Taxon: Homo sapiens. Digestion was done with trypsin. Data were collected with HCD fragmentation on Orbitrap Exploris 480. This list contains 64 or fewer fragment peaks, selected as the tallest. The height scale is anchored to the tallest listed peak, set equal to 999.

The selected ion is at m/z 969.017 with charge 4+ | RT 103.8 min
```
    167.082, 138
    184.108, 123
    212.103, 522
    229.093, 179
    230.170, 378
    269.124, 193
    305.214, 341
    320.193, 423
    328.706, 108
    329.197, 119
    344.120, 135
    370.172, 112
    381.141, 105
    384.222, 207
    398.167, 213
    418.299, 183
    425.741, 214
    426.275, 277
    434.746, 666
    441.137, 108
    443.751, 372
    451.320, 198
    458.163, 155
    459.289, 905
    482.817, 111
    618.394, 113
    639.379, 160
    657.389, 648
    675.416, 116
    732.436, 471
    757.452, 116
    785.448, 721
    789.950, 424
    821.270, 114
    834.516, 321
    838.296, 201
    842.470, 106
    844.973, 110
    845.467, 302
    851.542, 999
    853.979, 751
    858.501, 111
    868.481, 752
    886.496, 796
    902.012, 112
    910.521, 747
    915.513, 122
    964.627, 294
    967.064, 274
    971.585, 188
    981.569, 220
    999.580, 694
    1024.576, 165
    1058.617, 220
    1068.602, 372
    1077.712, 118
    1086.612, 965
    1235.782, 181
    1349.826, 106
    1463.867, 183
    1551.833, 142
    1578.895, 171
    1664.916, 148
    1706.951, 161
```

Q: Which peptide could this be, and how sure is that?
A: [+304.2071]-PGPTQTLSPNGENNNDIIQDNNGTIIPFRK[+304.2071], secure, 99%

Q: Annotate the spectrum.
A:
184.108	internal PN-CO
212.103	internal PN
229.093	internal NN
269.124	internal PNG
305.214	intact tag
344.120	internal NND
398.167	internal PNGE
426.275	y_4^2+
451.320	y_1
458.163	internal NNND
459.289	b_2
482.817	y_5^2+
618.394	y_8^2+
639.379	b_4-H2O
657.389	b_4
675.416	y_9^2+
732.436	y_10^2+
757.452	a_5
785.448	b_5
789.950	y_11^2+
834.516	y_4-NH3
844.973	y_12-H2O^2+
845.467	y_12-NH3^2+
851.542	y_4
853.979	y_12^2+
858.501	a_6
868.481	b_6-H2O
886.496	b_6
902.012	y_13-NH3^2+
910.521	y_13^2+
964.627	y_5
967.064	y_14^2+
971.585	a_7
981.569	b_7-H2O
999.580	b_7
1024.576	y_15^2+
1058.617	a_8
1068.602	b_8-H2O
1077.712	y_6
1086.612	b_8
1235.782	y_8
1349.826	y_9
1463.867	y_10
1578.895	y_11
1706.951	y_12

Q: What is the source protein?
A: Microtubule-associated protein RP/EB family member 2 (MAPRE2, Q15555), residues 2 to 31.

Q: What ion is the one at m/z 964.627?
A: The ion y_5 gives the peak at m/z 964.627; it corresponds to the last 5 residues (IPFRK), charge 1+.